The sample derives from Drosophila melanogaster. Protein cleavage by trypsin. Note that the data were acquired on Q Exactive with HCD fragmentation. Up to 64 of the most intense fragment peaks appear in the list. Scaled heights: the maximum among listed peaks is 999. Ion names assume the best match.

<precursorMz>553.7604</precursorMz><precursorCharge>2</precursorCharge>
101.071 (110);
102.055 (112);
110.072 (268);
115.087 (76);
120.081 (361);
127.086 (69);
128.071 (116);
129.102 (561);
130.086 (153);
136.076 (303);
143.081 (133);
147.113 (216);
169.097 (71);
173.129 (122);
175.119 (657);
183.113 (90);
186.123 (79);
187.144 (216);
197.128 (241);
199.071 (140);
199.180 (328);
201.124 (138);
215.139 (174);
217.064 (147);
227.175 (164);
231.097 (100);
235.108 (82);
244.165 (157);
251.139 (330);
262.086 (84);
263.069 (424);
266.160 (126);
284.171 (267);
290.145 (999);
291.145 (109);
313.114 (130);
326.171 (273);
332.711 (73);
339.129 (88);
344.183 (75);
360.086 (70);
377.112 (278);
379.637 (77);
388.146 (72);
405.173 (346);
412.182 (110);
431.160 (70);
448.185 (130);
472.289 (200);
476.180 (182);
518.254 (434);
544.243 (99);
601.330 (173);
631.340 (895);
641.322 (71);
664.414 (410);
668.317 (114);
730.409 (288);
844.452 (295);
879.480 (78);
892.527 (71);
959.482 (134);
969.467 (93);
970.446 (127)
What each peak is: 290.145: y2, 631.340: y5, 175.119: y1, 518.254: y4, 263.069: b2, 405.173: y3, 844.452: y7, 730.409: y6, 377.112: b3, 476.180: b4, 199.071: b2-CH4SO, 959.482: y8, 448.185: a4, 313.114: b3-CH4SO, 412.182: b4-CH4SO, 388.146: y3-NH3, 360.086: b3-NH3
Top hit: M[Oxidation]DNVLIDDR (confident, 99%)
Molecular formula: C44H75N13O18S | Share of listed intensity explained: 42% | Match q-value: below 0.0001 | From protein: Peptidyl-prolyl cis-trans isomerase (Ppil4, Q9XYZ6) | Organism: Drosophila melanogaster | Measured neutral mass: 1105.506 Da